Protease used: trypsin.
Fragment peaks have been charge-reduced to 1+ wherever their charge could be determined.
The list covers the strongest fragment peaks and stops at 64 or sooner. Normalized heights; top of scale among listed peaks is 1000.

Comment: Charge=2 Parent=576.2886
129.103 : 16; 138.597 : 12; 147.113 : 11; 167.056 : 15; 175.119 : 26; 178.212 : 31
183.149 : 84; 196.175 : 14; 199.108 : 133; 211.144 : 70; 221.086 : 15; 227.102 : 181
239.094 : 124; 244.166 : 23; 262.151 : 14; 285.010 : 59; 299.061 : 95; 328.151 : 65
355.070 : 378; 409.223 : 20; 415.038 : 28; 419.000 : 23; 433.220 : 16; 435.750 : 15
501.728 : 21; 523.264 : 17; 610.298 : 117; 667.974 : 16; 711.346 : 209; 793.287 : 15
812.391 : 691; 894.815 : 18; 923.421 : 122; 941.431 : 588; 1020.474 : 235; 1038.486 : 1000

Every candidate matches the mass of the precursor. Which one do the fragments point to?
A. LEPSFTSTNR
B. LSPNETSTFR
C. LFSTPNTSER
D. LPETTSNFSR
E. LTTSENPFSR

It's D: LPETTSNFSR.

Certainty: secure
Peak assignments:
- 175.119: y1 +R
- 262.151: y2 +S
- 409.223: y3 +F
- 523.264: y4 +N
- 610.298: y5 +S
- 711.346: y6 +T
- 812.391: y7 +T
- 941.431: y8 +E
- 1038.486: y9 +P
- 211.144: b2 +LP
- 923.421: y8-H2O
- 1020.474: y9-H2O
- 183.149: a2
- 199.108: internal PE-CO
- 227.102: internal PE
- 328.151: internal PET